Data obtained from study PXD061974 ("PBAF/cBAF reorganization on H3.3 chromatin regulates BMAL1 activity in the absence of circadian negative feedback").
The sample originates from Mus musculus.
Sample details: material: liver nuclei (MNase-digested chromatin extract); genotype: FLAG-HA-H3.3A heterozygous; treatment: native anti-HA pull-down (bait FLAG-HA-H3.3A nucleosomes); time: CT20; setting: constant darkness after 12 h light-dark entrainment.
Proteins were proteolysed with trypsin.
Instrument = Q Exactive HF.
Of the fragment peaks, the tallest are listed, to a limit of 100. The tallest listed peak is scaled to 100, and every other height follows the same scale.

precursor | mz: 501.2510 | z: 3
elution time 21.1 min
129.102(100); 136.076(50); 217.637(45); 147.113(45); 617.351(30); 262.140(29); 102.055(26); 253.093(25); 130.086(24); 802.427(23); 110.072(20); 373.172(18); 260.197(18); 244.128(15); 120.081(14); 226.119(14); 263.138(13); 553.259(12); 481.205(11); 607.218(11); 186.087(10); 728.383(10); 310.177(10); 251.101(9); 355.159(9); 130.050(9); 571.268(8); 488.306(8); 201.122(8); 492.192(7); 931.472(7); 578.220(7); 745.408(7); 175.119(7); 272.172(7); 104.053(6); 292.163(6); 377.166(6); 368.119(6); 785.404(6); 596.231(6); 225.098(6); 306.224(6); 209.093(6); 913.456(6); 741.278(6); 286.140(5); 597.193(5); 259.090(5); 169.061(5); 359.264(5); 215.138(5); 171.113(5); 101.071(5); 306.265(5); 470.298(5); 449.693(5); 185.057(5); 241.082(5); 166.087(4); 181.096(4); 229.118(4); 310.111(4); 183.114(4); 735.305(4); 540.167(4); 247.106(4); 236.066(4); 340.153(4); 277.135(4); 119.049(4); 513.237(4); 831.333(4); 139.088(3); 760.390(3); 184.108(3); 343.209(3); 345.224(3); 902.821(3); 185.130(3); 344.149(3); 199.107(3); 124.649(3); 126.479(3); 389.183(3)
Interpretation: DKEPTEGQEEVLK [99%]
Calculated monoisotopic mass: 1500.7308 Da; Species: Mus musculus; Neutral mass: 1500.731 Da; Stretches of unproven order: D1-K2, P4-T5
Fragment ions: 101.07 imm Q, 102.06 imm E, 129.10 y1-H2O, 130.09 y1-NH3, 147.11 y1, 226.12 b2-H2O, 244.13 b2, 260.20 y2, 277.14 b5-H2O²⁺, 286.14 b5²⁺, 355.16 b3-H2O, 359.26 y3, 373.17 b3, 470.30 y4-H2O, 488.31 y4, 553.26 b5-H2O, 571.27 b5, 617.35 y5, 728.38 y6-NH3, 745.41 y6, 785.40 y7-NH3, 802.43 y7, 913.46 y8-H2O, 931.47 y8